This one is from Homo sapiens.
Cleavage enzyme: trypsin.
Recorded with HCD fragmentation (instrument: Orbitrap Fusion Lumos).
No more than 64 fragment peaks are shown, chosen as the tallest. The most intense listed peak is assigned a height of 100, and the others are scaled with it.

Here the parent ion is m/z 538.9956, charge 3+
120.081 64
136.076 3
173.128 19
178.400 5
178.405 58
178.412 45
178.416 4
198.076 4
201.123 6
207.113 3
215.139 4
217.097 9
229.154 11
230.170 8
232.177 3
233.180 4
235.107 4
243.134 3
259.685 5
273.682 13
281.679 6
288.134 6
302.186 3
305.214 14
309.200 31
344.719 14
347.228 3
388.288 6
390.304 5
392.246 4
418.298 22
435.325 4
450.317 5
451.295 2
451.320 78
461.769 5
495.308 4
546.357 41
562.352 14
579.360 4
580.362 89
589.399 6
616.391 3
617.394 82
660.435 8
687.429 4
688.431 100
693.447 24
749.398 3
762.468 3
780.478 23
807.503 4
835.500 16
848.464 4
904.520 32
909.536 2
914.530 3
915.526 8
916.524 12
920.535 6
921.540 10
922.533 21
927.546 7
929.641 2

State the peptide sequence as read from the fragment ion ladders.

The neutral mass of the precursor (m/z 538.9956, 3+) is 1613.965 Da.

y fragments, read from the C-terminus, starting with one water and one proton (19.018):
y1 451.320: +432.302 = K(+304.21)
y2 580.362: +129.042 = E
y3 693.447: +113.085 = L/I
y4 780.478: +87.031 = S
y5 927.546: +147.068 = F
From the final y ion to the whole peptide (MH+): 687.43 = a gap (residues unknown)

Stepping through the b ions from the N-terminus, beginning from a proton (1.007):
b1 418.298: +417.291 = L/I with the terminal +304.21
b2 546.357: +128.059 = Q
b3 617.394: +71.037 = A
b4 688.431: +71.037 = A
b5 835.500: +147.069 = F
b6 922.533: +87.033 = S
Gap between the last b ion and the whole peptide (MH+, less water): 674.43 = a gap (residues unknown)

The matched peptide is [TMTpro]-LQAAFSLEK[TMTpro], calculated mass 1613.964 Da. The mass differences alone cannot distinguish L from I.

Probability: 0.99
Marked peaks: 688.431 b4 | 580.362 y2 | 617.394 b3 | 451.320 y1 | 120.081 imm F | 546.357 b2 | 904.520 b6-18 | 693.447 y3 | 780.478 y4 | 418.298 b1 | 922.533 b6 | 173.128 internal-SL-28 | 835.500 b5 | 562.352 y2-18 | 305.214 whole tag | 217.097 internal-FS-18 | 660.435 a4 | 927.546 y5 | 589.399 a3 | 201.123 internal-SL | 281.679 y2-18^2 | 390.304 a1 | 807.503 a5 | 215.139 internal-LE-28 | 235.107 internal-FS | 243.134 internal-LE | 207.113 internal-FS-28 | 762.468 y4-18 | 347.228 y3^2 | 909.536 y5-18